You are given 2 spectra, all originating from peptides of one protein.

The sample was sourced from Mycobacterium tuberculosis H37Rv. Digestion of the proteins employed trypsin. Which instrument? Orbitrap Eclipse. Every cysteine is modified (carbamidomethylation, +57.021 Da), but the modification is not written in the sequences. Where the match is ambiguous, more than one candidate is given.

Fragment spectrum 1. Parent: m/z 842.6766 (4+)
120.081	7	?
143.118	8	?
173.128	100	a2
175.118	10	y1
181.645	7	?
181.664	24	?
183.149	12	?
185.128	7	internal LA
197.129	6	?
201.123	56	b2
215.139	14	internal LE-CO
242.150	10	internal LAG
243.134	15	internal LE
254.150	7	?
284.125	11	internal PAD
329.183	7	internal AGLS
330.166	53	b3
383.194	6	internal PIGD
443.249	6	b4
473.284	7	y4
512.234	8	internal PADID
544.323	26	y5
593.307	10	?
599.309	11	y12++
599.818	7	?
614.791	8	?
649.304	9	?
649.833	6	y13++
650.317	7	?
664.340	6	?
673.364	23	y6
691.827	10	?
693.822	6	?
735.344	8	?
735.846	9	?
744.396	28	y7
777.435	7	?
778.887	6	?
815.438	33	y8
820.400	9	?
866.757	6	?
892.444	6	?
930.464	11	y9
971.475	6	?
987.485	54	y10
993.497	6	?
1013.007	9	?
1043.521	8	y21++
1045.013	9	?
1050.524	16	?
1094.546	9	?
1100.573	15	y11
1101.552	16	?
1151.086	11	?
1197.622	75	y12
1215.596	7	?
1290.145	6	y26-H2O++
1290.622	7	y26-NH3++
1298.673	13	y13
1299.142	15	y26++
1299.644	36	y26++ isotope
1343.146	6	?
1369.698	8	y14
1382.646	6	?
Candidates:
1. SLELAGLSPADIDHVNAHGTATPIGDAAEANAIR (99%)

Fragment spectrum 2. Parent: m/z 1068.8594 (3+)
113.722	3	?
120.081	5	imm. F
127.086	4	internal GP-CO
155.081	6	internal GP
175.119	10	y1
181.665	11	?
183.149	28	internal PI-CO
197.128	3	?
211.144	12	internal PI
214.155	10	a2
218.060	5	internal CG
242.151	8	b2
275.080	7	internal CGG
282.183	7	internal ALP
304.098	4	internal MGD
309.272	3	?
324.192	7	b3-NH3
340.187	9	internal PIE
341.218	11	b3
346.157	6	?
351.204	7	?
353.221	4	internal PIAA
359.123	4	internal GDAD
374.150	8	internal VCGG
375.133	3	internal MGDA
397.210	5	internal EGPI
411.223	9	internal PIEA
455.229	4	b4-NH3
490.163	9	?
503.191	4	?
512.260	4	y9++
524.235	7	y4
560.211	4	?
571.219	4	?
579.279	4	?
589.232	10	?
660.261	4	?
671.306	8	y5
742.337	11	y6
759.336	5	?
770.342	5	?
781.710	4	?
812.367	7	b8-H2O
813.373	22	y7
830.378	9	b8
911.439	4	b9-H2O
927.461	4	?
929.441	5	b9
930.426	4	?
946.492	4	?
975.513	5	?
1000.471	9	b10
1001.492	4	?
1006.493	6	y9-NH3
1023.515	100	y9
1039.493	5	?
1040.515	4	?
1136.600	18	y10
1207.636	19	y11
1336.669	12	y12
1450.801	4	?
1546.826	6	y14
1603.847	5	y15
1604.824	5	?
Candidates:
1. QIVMGDADVAVCGGVEGPIEALPIAAFSMMR (98%)

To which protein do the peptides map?
3-oxoacyl-[acyl-carrier-protein] synthase 1 (kasA, P9WQD9).

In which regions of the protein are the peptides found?
QIVMGDADVAVCGGVEGPIEALPIAAFSMMR (184-214), SLELAGLSPADIDHVNAHGTATPIGDAAEANAIR (294-327).

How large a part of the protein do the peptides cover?
In residues: 65 of 416, or 16%.